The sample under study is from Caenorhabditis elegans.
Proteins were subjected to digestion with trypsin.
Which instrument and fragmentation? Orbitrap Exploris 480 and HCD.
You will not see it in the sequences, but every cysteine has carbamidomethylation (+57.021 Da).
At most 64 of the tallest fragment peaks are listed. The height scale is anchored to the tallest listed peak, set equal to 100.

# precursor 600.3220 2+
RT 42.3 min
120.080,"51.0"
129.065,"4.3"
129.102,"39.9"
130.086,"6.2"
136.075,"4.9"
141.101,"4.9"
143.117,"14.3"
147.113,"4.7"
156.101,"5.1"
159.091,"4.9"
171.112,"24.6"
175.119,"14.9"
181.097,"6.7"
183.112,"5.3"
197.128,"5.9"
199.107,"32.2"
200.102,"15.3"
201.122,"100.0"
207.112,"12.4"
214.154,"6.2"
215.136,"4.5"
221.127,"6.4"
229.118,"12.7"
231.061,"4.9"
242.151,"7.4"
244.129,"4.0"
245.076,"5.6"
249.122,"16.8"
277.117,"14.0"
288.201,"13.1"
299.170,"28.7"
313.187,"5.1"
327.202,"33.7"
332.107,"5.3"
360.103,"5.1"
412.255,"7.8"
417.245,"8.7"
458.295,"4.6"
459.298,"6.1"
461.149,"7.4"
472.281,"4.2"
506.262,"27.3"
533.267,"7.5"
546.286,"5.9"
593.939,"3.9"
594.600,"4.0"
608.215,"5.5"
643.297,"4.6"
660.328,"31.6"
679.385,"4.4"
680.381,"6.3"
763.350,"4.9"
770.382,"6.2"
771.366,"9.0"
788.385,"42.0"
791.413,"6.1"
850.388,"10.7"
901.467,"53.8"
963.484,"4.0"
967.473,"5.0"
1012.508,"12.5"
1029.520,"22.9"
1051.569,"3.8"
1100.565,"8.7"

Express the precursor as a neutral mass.
1198.629 Da. Working: subtract the proton mass 1.00728 from the m/z, then multiply by 2.

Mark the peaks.
- y(1), 175.119
- y(2), 288.201
- y(3), 417.245
- y(4), 546.286
- y(5), 660.328
- y(6), 788.385
- y(7), 901.467
- y(8), 1029.520
- y(9), 1100.565
- b(2), 171.112
- b(3), 299.170
- b(4), 412.255
- y(5)-NH3, 643.297
- y(6)-H2O, 770.382
- y(6)-NH3, 771.366
- y(8)-NH3, 1012.508
- y(8)-H2O^2+, 506.262
- a(2), 143.117
- AQL internal, 313.187

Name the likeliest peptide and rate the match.
VAQLQNEEIR
Conf.: almost certain, 99%
Close rivals: none found

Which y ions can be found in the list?
y1, y2, y3, y4, y5, y6, y7, y8 and y9.

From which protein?
Vitellogenin-1 (vit-1, P55155), residues 1374 to 1383 (shared; other genes: 1).